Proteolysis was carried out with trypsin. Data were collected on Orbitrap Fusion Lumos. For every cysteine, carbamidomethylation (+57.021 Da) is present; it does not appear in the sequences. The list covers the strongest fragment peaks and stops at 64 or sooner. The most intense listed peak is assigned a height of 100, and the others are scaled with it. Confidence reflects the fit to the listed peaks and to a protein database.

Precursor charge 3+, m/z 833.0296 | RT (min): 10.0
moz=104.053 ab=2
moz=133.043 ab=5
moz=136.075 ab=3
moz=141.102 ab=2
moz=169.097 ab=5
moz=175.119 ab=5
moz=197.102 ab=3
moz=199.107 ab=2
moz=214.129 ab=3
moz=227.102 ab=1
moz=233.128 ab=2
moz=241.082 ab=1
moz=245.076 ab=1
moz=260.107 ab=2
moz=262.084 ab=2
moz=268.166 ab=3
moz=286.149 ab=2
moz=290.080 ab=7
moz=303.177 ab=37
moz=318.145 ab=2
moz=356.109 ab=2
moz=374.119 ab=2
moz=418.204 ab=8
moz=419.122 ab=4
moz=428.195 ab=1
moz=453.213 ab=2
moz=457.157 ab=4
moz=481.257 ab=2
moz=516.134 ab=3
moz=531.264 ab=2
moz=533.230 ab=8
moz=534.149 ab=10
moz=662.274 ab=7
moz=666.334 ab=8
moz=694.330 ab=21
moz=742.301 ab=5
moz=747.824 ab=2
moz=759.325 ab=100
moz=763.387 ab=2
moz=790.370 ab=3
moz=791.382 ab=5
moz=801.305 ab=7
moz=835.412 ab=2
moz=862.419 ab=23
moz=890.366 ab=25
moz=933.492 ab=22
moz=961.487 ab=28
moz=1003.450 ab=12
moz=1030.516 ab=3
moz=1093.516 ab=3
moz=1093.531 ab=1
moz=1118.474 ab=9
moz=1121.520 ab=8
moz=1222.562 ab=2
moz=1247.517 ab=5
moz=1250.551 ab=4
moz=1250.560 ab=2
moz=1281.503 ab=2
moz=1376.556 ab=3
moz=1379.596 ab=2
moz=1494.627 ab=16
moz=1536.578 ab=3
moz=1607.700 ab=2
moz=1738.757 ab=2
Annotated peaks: y1 175.119, y2 303.177, y3 418.204, y4 533.230, y5 662.274, y6 759.325, y7 890.366, y8 1003.450, y9 1118.474, y10 1247.517, y11 1376.556, y12 1536.578, b2 214.129, b5 531.264, b6 694.330, b7 791.382, b8 862.419, b9 961.487, b10 1121.520, b11 1250.560, b12 1379.596, b13 1494.627, b13++ 747.824, b14 1607.700, b15 1738.757, y2-NH3 286.149, y6-NH3 742.301, b2-NH3 197.102, a6 666.334, a7 763.387, a9 933.492, a10 1093.516, a11 1222.562, int PA-CO 141.102, int PA 169.097, int PE-CO 199.107, int PE 227.102, int ED 245.076, int VC 260.107, int CE-CO 262.084, int PAV 268.166, int CE 290.080, int PYG 318.145, int EED-H2O 356.109, int EED 374.119, int CEE 419.122, int PAVC 428.195, int PEDD 457.157, int CEED 534.149, M immonium 104.053, C(cam) immonium 133.043, Y immonium 136.075
Peptide: GRPYGYPAVCEEDLMPEDDQR (0.99)
Molecular formula: C105H157N29O38S2 | Precursor error: -0.6 ppm | Intensity explained: 93% | Bond coverage: 17 of 20 | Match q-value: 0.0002